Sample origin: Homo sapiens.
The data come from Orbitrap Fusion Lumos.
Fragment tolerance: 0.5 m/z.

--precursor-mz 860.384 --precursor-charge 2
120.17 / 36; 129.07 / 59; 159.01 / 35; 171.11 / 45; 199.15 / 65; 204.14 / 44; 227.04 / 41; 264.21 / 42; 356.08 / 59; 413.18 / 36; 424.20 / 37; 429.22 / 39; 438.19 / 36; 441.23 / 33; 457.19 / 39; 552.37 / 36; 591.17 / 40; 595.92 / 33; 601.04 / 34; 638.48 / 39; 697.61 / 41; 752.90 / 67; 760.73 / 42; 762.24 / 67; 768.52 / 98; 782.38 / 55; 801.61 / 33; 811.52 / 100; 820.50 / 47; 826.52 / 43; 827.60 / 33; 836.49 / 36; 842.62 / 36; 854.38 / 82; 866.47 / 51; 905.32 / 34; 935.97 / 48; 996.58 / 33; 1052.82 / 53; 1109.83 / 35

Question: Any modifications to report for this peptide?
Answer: Yes, as follows: phosphorylation on S13.

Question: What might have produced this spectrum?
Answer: TPEELFHPLGADS(+79.97)QV
Reliability: high

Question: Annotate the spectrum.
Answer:
  120.17 immonium F
  171.11 a(2)+
  199.15 b(2)+
  413.18 y(3)+
  457.19 b(4)+
  752.90 b(14)-H3PO4++
  768.52 y(8)-H3PO4+
  811.52 precursor-H3PO4++
  854.38 b(7)+
  866.47 y(8)+
  905.32 y(9)-H3PO4+

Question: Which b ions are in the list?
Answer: b2, b4 and b7.

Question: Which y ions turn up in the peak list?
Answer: y3 and y8.

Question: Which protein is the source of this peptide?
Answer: Solute carrier family 2, facilitated glucose transporter member 1 (SLC2A1, P11166), residues 478 to 492.